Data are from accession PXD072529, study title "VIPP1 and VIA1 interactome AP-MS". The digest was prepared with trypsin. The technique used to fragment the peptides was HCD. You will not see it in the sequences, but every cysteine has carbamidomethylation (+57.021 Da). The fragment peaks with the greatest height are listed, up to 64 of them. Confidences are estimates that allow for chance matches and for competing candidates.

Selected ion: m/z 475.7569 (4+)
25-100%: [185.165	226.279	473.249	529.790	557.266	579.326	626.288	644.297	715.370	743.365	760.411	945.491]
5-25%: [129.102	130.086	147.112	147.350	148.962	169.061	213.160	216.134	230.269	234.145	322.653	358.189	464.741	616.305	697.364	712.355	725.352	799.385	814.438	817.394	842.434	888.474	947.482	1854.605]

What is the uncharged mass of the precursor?
Subtract 1.00728 from the m/z and multiply the result by 4: 1898.998 Da.

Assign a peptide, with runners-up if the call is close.
VREGDSVVIGQCRPLSK
Match probability: 99%

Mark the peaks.
y1 +K 147.112, y2 +S 234.145, y6 760.411, y7 +Q 888.474, y8 +G 945.491, y8^2 473.249, y9^2 +I 529.790, y10^2 +V 579.326, b5 557.266, b6 +S 644.297, b6^2 322.653, b7 +V 743.365, b8 +V 842.434, y1-18 129.102, y1-17 130.086, y2-18 216.134, b6-18 626.288, b7-18 725.352, a6 616.305, a7 715.370, a8 814.438, internal VI-28 185.165, internal VI 213.160

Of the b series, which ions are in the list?
b5, b6, b7 and b8.